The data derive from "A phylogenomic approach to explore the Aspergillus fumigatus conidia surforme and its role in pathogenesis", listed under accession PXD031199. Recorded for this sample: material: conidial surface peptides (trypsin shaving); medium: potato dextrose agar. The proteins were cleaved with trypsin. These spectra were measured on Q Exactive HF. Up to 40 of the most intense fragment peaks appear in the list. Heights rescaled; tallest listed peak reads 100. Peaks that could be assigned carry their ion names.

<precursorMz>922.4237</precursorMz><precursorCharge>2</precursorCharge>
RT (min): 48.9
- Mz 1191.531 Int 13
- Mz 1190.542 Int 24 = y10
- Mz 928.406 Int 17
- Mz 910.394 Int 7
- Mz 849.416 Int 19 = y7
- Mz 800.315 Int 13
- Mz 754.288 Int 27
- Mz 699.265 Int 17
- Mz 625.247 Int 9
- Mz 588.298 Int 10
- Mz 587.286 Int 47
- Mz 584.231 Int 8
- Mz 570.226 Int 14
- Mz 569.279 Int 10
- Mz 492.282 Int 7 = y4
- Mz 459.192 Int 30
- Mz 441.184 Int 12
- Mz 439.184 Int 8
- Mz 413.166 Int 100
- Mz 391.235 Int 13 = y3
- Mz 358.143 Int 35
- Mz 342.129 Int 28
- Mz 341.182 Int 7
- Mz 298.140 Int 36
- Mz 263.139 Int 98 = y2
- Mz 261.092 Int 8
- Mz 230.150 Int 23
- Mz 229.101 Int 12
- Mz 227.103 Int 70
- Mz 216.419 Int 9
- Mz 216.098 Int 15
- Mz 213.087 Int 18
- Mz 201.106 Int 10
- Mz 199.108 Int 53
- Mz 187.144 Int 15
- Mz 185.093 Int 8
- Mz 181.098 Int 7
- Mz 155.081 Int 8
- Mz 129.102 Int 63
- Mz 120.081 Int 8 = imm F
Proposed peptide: GAIPEADPDEPMETKPF [probable]
Precursor error: -0.9 ppm
Explained intensity: 18%
Backbone bonds with an ion: 5 of 16
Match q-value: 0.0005
Precursor neutral mass: 1842.833 Da
Peptide ends: one end was not made by the enzyme
Stretches of unproven order: G1-D7, P8-E10, P11-E13, P16-F17